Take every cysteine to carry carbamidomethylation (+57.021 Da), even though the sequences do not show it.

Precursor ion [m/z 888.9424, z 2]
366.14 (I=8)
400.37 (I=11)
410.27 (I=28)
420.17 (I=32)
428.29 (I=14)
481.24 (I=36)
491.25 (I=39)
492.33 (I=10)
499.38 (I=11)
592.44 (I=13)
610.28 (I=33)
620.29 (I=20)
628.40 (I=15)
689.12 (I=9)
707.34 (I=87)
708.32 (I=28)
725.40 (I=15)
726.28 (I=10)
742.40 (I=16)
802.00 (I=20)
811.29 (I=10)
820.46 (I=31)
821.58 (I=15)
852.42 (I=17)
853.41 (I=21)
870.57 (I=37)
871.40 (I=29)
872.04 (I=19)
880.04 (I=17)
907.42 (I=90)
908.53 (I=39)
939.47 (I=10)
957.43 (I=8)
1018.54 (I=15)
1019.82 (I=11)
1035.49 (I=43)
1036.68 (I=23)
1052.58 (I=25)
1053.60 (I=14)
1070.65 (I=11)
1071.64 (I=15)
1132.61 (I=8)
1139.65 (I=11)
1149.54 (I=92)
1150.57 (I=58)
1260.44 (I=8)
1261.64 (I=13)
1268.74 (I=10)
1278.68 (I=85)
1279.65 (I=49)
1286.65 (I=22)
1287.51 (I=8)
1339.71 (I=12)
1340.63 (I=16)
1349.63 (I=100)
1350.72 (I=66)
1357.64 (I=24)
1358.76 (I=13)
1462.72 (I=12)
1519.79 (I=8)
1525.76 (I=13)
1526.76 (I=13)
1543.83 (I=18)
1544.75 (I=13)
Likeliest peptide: VGTGLAENQSLSEAWSK
Confidence: 0.99
Modified residues: none; Chemical formula: C76H121N21O28; Mass error: +0.7 ppm; Matched intensity: 89%; Bond coverage: 13 of 16; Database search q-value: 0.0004; Order not fixed by the main ion series: V1-T3, S16-K17
Fragment matches: 420.17 (y3 +WSK), 491.25 (y4 +A), 620.29 (y5 +E), 707.34 (y6 +S), 820.46 (y7 +L), 907.42 (y8 +S), 1035.49 (y9 +Q), 1149.54 (y10 +N), 1278.68 (y11 +E), 1349.63 (y12 +A), 1462.72 (y13 +L), 1519.79 (y14 +G), 428.29 (b5), 499.38 (b6 +A), 628.40 (b7 +E), 742.40 (b8 +N), 870.57 (b9 +Q), 957.43 (b10 +S), 1070.65 (b11 +L), 1286.65 (b13 +SE), 1357.64 (b14 +A), 1543.83 (b15 +W), 1260.44 (y11-18), 802.00 (y15-18^2+), 410.27 (b5-18), 481.24 (b6-18), 610.28 (b7-18), 725.40 (b8-17), 852.42 (b9-18), 853.41 (b9-17), 939.47 (b10-18), 1052.58 (b11-18), 1139.65 (b12-18), 1339.71 (b14-18), 1340.63 (b14-17), 1525.76 (b15-18), 880.04 (parent-18^2+), 492.33 (y4 isotope), 708.32 (y6 isotope), 821.58 (y7 isotope), 908.53 (y8 isotope), 1036.68 (y9 isotope), 1053.60 (b11-18 isotope), 1150.57 (y10 isotope), 1279.65 (y11 isotope), 1287.51 (b13 isotope), 1350.72 (y12 isotope), 1358.76 (b14 isotope), 1526.76 (b15-18 isotope), 1544.75 (b15 isotope)

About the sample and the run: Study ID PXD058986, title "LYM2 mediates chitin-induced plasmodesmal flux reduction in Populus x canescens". In terms of species, the sample is from Populus tremula x Populus alba. Sample conditions: strain: INRA 717-1B4; material: leaf; extract: chitin bead affinity pull-down, SDS-PAGE gel slice in-gel tryptic digest. enzyme=trypsin. The mass spectrometer was LTQ Orbitrap Velos. Fragment m/z values are accurate only to about 0.5.